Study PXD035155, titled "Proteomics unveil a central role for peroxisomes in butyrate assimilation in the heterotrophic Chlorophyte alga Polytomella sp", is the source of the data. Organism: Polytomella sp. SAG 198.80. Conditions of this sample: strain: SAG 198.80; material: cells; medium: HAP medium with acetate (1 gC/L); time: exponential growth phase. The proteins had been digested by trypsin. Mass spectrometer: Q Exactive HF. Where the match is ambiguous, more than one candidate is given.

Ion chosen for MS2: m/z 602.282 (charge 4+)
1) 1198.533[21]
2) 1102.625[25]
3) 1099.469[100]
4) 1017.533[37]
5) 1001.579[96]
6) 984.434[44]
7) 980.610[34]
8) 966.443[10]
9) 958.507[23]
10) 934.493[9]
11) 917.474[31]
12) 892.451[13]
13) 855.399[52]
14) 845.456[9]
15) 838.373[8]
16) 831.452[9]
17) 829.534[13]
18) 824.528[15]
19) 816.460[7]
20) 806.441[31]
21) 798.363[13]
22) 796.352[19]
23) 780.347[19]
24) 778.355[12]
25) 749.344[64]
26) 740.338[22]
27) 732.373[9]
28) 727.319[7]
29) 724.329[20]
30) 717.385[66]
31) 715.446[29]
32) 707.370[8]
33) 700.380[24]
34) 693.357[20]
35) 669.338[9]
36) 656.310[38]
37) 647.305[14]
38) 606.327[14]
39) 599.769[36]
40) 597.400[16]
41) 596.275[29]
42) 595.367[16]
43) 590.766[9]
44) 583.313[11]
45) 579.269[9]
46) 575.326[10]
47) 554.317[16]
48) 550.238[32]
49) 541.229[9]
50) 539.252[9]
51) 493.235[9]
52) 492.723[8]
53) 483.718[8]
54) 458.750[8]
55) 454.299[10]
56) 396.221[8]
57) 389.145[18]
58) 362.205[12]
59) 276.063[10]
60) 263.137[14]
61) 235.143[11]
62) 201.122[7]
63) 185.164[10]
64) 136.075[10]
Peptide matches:
1. YVVMSTDLGELVDEGEDNRHK - almost certain
PTMs: none; Calculated monoisotopic mass: 2405.1169 Da; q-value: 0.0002; From protein: UspA domain-containing protein (PPAR00522_LOCUS14004, A0A7S0VC41); Measured neutral mass: 2405.099 Da; Order not shown by the fragments: Y1-V2, M4-D7, G15-E16, N18-K21
Annotated peaks:
Imm-Y: 136.075
a2: 235.143
b2: 263.137
b3: 362.205
y8-H2O^2: 483.718
y8^2: 492.723
y9-H2O^2: 541.229
y9^2: 550.238
y4: 554.317
y10-H2O^2: 590.766
y10^2: 599.769
y11-H2O^2: 647.305
y11^2: 656.310
y5: 669.338
y13-H2O^2: 740.338
y13^2: 749.344
b7: 796.352
y7-NH3: 838.373
y7: 855.399
b9: 966.443
y8: 984.434
y9: 1099.469
y10: 1198.533